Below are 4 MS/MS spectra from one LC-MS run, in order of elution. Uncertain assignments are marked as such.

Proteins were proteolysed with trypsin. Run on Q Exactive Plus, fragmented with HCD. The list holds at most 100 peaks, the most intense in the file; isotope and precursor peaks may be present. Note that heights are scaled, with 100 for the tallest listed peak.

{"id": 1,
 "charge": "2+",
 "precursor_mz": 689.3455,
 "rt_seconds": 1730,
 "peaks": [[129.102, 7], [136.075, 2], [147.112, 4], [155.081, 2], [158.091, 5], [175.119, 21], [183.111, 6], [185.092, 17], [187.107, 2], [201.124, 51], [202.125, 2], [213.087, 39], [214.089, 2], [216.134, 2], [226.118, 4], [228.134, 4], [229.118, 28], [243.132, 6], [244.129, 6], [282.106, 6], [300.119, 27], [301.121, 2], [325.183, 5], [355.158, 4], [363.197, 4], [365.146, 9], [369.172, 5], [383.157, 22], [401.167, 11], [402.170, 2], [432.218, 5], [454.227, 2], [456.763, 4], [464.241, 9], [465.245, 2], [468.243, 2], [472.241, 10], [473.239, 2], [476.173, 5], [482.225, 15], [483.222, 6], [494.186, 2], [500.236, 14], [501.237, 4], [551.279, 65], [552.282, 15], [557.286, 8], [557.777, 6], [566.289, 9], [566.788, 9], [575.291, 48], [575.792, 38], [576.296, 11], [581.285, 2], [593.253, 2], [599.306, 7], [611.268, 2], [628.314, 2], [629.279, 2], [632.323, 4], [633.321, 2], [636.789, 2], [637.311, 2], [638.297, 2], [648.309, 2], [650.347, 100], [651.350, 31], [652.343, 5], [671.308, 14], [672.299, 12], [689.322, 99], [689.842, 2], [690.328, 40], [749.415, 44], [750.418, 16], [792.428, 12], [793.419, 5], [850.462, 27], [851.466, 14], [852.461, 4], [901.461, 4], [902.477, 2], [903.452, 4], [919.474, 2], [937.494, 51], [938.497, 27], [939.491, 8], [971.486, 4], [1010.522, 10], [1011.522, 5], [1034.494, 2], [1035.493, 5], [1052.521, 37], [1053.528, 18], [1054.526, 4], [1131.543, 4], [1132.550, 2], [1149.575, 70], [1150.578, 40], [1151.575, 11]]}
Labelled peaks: 158.091 is y1-NH3, 175.119 is y1, 185.092 is PN(deam)-CO internal, 187.107 is VS internal, 201.124 is a2, 202.125 is a2 isotope, 213.087 is PN(deam) internal, 214.089 is PN(deam) internal isotope, 229.118 is b2, 282.106 is PN(deam)S-H2O internal, 300.119 is PN(deam)S internal, 301.121 is PN(deam)S internal isotope, 363.197 is y3, 401.167 is PN(deam)ST internal, 402.170 is PN(deam)ST internal isotope, 500.236 is PN(deam)STV internal, 501.237 is PN(deam)STV internal isotope, 551.279 is y5, 552.282 is y5 isotope, 566.289 is y11-H2O 2+, 566.788 is y11-H2O 2+ isotope, 575.291 is y11 2+, 575.792 is y11 2+ isotope, 576.296 is y11 2+ 2nd isotope, 599.306 is PN(deam)STVV internal, 611.268 is b6-H2O, 629.279 is b6, 650.347 is y6, 651.350 is y6 isotope, 749.415 is y7, 750.418 is y7 isotope, 850.462 is y8, 851.466 is y8 isotope, 937.494 is y9, 938.497 is y9 isotope, 1035.493 is y10-NH3, 1052.521 is y10, 1053.528 is y10 isotope, 1054.526 is y10 2nd isotope, 1149.575 is y11, 1150.578 is y11 isotope, 1151.575 is y11 2nd isotope
Top candidate: VEPN(deam)STVVSTSTR
Match confidence: 99%
Precursor neutral mass: 1376.676 Da

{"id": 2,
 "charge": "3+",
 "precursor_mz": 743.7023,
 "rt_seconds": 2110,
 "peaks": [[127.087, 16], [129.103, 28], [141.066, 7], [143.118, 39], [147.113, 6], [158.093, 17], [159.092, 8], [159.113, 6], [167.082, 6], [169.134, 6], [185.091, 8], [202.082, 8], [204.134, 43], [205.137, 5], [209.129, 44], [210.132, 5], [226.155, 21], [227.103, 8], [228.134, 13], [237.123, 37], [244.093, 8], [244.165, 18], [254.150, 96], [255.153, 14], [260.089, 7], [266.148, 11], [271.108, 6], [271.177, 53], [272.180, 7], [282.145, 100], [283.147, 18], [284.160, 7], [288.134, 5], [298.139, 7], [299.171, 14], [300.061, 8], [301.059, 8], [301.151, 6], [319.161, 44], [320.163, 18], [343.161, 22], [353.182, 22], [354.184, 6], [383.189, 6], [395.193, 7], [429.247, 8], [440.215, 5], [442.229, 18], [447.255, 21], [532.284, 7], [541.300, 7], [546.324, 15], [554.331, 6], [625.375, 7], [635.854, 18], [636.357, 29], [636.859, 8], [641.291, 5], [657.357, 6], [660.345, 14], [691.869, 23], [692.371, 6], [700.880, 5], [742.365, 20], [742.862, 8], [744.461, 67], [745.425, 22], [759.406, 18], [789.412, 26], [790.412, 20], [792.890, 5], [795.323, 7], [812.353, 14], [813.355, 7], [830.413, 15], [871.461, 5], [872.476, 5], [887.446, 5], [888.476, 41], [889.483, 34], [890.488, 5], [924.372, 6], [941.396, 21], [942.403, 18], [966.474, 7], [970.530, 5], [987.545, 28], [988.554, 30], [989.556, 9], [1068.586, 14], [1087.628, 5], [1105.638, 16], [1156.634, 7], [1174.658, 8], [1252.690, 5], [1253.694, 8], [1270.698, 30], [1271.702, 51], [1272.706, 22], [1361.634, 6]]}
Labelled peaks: none made
Top candidate: no confident match
Precursor neutral mass: 2228.085 Da

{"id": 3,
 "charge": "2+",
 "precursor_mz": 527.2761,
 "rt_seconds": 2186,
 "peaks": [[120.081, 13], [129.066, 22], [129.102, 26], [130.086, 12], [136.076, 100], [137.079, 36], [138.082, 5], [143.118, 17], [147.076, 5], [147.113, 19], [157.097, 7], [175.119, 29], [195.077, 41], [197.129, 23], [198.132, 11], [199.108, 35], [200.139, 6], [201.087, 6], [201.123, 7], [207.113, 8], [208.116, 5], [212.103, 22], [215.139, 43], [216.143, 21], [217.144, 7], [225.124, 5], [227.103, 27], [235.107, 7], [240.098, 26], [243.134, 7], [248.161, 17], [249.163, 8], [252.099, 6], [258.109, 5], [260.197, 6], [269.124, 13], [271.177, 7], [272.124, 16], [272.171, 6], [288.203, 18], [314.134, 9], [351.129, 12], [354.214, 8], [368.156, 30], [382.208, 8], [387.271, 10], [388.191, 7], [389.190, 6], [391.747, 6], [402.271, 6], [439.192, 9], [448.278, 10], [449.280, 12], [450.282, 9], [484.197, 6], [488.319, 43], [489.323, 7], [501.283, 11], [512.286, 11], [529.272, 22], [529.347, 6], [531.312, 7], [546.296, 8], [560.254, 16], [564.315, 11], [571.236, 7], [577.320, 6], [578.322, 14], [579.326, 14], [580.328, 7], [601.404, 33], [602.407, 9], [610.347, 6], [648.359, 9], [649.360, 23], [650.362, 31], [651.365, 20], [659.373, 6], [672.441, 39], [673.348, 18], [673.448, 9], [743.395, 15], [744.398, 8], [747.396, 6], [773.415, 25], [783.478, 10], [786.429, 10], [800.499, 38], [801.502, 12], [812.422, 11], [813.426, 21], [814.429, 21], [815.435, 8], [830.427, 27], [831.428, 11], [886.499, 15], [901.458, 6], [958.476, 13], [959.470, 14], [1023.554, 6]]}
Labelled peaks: 129.102 is y1-H2O, 130.086 is y1-NH3, 136.076 is imm. Y, 147.113 is y1, 215.139 is a2, 225.124 is b2-H2O, 243.134 is b2, 248.161 is y2, 388.191 is b3-H2O, 448.278 is y4, 577.320 is y5, 648.359 is y6
Top candidate: ELYAESLTK
Match confidence: 90%
Precursor neutral mass: 1052.538 Da

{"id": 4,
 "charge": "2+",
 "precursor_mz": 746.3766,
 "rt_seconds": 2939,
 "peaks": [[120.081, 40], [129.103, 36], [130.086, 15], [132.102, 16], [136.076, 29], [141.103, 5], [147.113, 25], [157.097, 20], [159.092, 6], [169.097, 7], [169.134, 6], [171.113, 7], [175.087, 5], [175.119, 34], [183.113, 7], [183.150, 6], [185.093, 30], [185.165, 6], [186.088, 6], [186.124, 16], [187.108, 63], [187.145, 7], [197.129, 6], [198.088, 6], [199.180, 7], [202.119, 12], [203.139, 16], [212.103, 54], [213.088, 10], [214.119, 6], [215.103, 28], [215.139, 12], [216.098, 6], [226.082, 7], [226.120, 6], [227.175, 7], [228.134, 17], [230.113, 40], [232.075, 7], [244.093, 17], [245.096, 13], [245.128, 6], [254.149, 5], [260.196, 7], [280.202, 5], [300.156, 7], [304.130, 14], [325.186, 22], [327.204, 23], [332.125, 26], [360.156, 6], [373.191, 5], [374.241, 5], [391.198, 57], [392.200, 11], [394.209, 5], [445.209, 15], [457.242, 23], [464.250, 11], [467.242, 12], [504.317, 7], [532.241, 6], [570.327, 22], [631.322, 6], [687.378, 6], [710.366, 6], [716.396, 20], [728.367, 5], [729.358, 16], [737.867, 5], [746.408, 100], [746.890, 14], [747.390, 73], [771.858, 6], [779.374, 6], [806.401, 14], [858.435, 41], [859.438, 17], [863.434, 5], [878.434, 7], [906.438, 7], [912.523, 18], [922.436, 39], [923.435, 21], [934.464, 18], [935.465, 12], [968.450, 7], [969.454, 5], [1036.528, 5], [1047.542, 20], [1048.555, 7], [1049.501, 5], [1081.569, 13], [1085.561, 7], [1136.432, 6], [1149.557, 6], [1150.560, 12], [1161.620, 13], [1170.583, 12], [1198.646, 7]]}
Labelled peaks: 120.081 is imm. F, 129.103 is y1-H2O, 130.086 is y1-NH3, 147.113 is y1, 202.119 is a2, 212.103 is b2-H2O, 230.113 is b2, 325.186 is b3-H2O, 327.204 is y3-CH4SO, 373.191 is y3-H2O, 391.198 is y3, 392.200 is y3 isotope, 457.242 is b4, 532.241 is PDTAF internal, 570.327 is b5, 710.366 is y6, 737.867 is precursor-NH3 2+, 858.435 is y8-CH4SO, 859.438 is y8-CH4SO isotope, 922.436 is y8, 923.435 is y8 isotope, 1085.561 is y10-CH4SO, 1149.557 is y10, 1198.646 is y11-CH4SO
Top candidate: (cam)-ATLNLPDTAFPM(ox)K
Match confidence: 90%
Precursor neutral mass: 1490.739 Da